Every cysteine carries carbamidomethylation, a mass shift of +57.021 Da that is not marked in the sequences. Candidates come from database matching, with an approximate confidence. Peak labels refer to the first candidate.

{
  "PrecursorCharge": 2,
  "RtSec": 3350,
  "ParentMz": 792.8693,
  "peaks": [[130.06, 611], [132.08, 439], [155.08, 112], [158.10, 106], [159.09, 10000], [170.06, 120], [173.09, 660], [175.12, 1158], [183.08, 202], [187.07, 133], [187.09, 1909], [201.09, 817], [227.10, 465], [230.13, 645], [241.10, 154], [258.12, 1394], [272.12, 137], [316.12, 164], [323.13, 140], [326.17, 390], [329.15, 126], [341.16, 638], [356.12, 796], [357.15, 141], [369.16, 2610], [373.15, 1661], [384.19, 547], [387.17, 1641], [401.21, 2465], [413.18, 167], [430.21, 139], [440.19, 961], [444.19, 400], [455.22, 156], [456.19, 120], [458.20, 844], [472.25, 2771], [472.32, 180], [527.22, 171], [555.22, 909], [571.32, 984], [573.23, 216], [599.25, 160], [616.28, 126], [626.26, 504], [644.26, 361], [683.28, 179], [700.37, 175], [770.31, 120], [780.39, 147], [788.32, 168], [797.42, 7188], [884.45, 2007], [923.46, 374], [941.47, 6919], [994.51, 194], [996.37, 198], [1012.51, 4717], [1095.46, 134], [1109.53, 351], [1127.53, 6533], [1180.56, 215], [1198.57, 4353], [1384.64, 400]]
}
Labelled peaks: {"immonium W": 159.09, "y7": 797.42, "y9": 941.47, "y11": 1127.53, "y10": 1012.51, "y12": 1198.57, "y4": 472.25, "b3-H2O": 369.16, "y3": 401.21, "y8": 884.45, "internal WAD": 373.15, "b3": 387.17, "internal AW": 258.12, "y1": 175.12, "y5": 571.32, "b4-H2O": 440.19, "b5-H2O": 555.22, "b4": 458.20, "b2": 201.09, "a2": 173.09, "internal AW-CO": 230.13, "y3-NH3": 384.19, "b6-H2O": 626.26, "internal PE": 227.10, "internal AWAD": 444.19, "y13": 1384.64, "internal PEV": 326.17, "y9-H2O": 923.46, "b6": 644.26, "y11-H2O": 1109.53, "b5": 573.23, "y12-H2O": 1180.56, "b2-H2O": 183.08, "b7-H2O": 683.28, "y6": 700.37, "b8": 788.32, "y4-NH3": 455.22, "y7-NH3": 780.39, "a4": 430.21, "internal AD": 187.07, "b8-H2O": 770.31}
Proposed sequence: EAWADAGSPEVAPER
ID confidence: 99%
PTMs: none
Formula: C68H101N19O25
Monoisotopic mass: 1583.7216 Da
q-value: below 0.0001
Protein: 3-oxoacyl-[acyl-carrier-protein] synthase 2 (F6W70_09200, A0A4Y4B8S5)
Measured neutral mass: 1583.724 Da

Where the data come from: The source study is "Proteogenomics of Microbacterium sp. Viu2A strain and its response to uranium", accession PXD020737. The sample analysed here came from Microbacterium sp. Recorded for this sample: strain: Viu2A. The proteins were cleaved with trypsin. Mass spectrometer: Q Exactive HF.